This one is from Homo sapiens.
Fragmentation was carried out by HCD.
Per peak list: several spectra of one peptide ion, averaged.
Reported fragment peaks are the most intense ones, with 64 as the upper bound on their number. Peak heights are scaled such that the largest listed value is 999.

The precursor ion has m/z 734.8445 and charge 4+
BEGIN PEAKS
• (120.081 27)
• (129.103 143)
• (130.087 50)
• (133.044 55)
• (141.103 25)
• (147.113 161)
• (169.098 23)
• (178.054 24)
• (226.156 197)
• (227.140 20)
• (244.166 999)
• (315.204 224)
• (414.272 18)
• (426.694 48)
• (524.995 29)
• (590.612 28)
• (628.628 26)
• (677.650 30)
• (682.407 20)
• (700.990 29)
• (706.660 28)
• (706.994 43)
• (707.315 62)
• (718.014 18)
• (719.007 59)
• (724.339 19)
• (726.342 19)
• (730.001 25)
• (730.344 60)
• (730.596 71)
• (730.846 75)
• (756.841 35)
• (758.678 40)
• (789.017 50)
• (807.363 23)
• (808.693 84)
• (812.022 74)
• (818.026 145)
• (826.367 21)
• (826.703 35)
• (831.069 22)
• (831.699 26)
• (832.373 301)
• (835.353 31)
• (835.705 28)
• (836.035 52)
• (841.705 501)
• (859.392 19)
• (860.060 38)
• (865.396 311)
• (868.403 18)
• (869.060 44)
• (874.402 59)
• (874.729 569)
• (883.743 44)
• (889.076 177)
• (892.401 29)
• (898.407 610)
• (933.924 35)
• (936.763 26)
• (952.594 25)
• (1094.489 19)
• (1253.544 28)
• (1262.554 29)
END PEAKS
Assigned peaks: {"Imm-F": 120.081, "y_1-H2O": 129.103, "y_1-NH3": 130.087, "Imm-C(cam)": 133.044, "int AP-CO": 141.103, "y_1": 147.113, "int AP": 169.098, "y_2-H2O": 226.156, "y_2-NH3": 227.140, "y_2": 244.166, "y_3": 315.204, "y_4": 414.272, "b_6++": 426.694, "b_15+++": 590.612, "b_16+++": 628.628, "b_17+++": 677.650, "b_18+++": 706.660, "b_18+++ isotope": 706.994, "p-H2O++++": 730.344, "p-NH3++++": 730.596, "p-NH3++++ isotope": 730.846, "b_13++": 756.841, "b_20+++": 789.017, "b_14++": 807.363, "b_21+++": 818.026, "y_23+++": 831.069, "b_6-NH3": 835.353, "b_22+++": 841.705, "b_23+++": 874.729, "b_24+++": 898.407, "b_16-NH3++": 933.924, "b_19-NH3++": 1094.489, "b_22-NH3++": 1253.544}
Hits:
1) [Acetyl]-SC[Carbamidomethyl]RSYRISSGC[Carbamidomethyl]GVTRNFSSC[Carbamidomethyl]SAVAPK (prob. 99%)
Elemental formula: C119H194N40O41S3
Monoisotopic mass: 2935.3487 Da
Intensity explained: 71%
Bond coverage: 14 of 25
Protein match: Keratin, type II cuticular Hb5 (KRT85, P78386)
Residues: 2-27
Taxon: Homo sapiens